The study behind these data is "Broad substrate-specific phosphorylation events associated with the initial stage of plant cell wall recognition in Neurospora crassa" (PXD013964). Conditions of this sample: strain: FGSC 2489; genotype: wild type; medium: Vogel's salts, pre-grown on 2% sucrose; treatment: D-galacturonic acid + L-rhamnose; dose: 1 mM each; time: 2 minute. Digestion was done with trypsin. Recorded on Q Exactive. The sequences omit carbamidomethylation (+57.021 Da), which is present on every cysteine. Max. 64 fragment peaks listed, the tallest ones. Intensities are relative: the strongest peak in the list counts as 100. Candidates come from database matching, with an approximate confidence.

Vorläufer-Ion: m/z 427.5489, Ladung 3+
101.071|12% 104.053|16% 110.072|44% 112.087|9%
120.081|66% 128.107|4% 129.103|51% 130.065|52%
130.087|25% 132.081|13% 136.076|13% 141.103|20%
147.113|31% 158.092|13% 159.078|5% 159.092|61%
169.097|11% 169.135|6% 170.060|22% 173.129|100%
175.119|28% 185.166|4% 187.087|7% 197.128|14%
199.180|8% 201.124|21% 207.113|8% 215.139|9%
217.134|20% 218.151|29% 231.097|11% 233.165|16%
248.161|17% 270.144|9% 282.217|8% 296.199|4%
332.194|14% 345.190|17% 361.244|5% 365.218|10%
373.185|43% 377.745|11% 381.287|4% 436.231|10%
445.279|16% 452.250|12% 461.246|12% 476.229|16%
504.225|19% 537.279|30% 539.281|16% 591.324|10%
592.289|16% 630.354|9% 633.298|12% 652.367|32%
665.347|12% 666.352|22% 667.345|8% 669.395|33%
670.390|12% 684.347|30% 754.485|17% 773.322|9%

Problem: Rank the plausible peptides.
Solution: RSEMWTEITK
Probability correct: 99%
Alternative assignments: none found

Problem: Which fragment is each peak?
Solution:
104.05  Imm-M
112.09  Imm-R-NH3
129.10  y1-H2O
130.09  y1-NH3
147.11  y1
159.09  Imm-W
248.16  y2
345.19  a3
361.24  y3
373.19  b3
476.23  a4
504.23  b4

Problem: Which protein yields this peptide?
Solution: DUF8035 domain-containing protein (NCU00627, Q7SI25), residues 450 to 459.

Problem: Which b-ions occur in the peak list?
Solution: b3 and b4.